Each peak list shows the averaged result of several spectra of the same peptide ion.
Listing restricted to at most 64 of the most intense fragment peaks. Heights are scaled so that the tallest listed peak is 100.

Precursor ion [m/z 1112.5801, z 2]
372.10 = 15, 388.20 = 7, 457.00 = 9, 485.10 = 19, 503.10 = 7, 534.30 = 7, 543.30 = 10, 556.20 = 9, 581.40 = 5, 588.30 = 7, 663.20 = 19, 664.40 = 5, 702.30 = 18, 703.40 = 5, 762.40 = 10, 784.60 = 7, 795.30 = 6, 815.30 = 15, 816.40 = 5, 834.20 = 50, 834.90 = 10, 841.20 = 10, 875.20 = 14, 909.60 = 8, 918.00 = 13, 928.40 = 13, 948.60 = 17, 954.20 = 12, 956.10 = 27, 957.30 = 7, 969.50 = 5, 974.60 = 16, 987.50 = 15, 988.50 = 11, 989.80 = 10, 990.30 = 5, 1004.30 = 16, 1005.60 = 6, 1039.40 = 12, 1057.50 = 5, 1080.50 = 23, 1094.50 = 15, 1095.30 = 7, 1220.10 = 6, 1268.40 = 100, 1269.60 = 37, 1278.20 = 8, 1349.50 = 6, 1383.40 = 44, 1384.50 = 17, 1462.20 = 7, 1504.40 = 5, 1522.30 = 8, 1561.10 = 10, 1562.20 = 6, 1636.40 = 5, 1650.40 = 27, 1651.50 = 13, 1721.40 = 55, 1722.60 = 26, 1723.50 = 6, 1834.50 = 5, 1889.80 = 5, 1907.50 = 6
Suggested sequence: E[Glu->pyro-Glu]M[Oxidation]LIADGIDPNELLNSLAAVK
Posterior probability: 99%
Next best: none
Share of listed intensity explained: 48%
Protein: DNA-binding protein H-NS (hns, P0ACF8)
Residues: 63-83
Taxon: Escherichia coli
Residues the ladder does not order: E1-L3, D6-I8, P10-N11, S16-L17, A18-K21
Labelled peaks: 372.10: b3, 388.20: y4, 457.00: a4, 485.10: b4, 556.20: b5, 588.30: y6, 702.30: y7, 703.40: y7 M+1, 815.30: y8, 816.40: y8 M+1, 834.90: y16^2, 841.20: b8, 918.00: y18-18^2, 928.40: y9, 956.10: b9, 974.60: y19-18^2, 1039.40: y10-18, 1057.50: y10, 1268.40: y12, 1269.60: y12 M+1, 1278.20: b12-18, 1383.40: y13, 1384.50: y13 M+1, 1504.40: b14-18, 1636.40: b15, 1889.80: b18-18

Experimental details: The origin of the sample is Escherichia coli. Fragmentation by CID. Expect fragment mass errors of up to 0.5 m/z.